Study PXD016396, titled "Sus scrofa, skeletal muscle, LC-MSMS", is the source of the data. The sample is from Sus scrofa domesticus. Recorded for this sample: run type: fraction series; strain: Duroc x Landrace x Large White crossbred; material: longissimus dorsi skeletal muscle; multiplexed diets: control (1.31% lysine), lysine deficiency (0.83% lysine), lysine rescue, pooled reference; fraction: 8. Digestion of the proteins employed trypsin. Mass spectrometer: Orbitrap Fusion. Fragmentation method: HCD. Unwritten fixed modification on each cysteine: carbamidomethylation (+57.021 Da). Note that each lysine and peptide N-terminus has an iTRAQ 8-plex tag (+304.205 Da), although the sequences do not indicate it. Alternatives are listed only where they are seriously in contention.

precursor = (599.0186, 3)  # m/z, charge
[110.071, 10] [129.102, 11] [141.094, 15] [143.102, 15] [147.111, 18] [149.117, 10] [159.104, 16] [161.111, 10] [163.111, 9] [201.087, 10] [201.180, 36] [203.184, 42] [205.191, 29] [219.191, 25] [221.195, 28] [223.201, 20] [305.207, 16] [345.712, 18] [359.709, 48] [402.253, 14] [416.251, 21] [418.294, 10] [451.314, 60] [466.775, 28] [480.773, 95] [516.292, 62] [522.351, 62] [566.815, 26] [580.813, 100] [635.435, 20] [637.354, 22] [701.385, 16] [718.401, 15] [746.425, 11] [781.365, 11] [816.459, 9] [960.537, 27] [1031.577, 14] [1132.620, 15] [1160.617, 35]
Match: RQELEAELAK [almost certain]
Mods: only the fixed ones; Calculated mass: 1794.0461 Da; Mass error: -6.7 ppm; Intensity explained: 57%; Bond coverage: 7 of 9; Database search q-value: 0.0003
Ion assignments:
| m/z | ion |
|---|---|
| 201.09 | int. EA |
| 359.71 | b3^2+ |
| 416.25 | b4^2+ |
| 451.31 | y1 |
| 480.77 | b5^2+ |
| 516.29 | b6^2+ |
| 522.35 | y2 |
| 580.81 | b7^2+ |
| 635.44 | y3 |
| 637.35 | b8^2+ |
| 701.39 | b3-17 |
| 960.54 | b5 |
| 1031.58 | b6 |
| 1132.62 | a7 |
| 1160.62 | b7 |